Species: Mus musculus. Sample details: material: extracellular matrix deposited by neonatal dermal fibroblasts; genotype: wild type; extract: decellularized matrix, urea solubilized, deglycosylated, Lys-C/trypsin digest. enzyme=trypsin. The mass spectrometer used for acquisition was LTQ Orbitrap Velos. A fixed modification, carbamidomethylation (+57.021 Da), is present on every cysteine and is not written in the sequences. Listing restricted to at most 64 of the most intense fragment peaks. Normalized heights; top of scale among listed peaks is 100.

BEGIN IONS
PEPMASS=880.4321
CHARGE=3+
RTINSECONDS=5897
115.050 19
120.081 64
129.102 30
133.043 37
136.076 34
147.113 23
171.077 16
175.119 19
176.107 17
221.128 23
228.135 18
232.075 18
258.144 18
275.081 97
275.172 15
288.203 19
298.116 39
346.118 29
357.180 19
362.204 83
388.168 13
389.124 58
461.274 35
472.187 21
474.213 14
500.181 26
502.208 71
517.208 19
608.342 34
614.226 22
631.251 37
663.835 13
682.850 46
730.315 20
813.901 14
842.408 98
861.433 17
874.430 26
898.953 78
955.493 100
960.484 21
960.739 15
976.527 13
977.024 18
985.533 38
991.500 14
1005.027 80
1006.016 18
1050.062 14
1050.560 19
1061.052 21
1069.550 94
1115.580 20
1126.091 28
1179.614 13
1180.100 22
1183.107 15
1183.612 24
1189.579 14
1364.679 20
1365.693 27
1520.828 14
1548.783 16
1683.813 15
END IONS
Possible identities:
  [Carbamyl]-ACNLEVILGFDGSRDQNVFVSQK (confidence 85%)
Modified residues: carbamylation on the N-terminus; Molecular formula: C113H179N33O38S; Calculated mass: 2638.2810 Da; Matched intensity: 68%; From protein: Collagen alpha-3(VI) chain (Col6a3, E9PWQ3); Observed mass: 2638.274 Da; Order not shown by the fragments: F10-D11, G12-V18
Peak identities: 115.050 = b1 | 120.081 = Imm-F | 129.102 = y1-H2O | 133.043 = Imm-C(cam) | 147.113 = y1 | 228.135 = int. NL | 258.144 = y2-NH3 | 275.081 = b2 | 275.172 = y2 | 357.180 = int. NLE | 362.204 = y3 | 388.168 = int. CNL | 389.124 = b3 | 461.274 = y4 | 474.213 = a4 | 502.208 = b4 | 517.208 = int. CNLE | 608.342 = y5 | 614.226 = b5-NH3 | 631.251 = b5 | 682.850 = y12²⁺ | 730.315 = b6 | 813.901 = y14²⁺ | 842.408 = y15²⁺ | 874.430 = parent-H2O³⁺ | 898.953 = y16²⁺ | 955.493 = y17²⁺ | 1005.027 = y18²⁺ | 1069.550 = y19²⁺ | 1126.091 = y20²⁺ | 1183.107 = y21²⁺ | 1183.612 = y21²⁺ isotope | 1683.813 = y15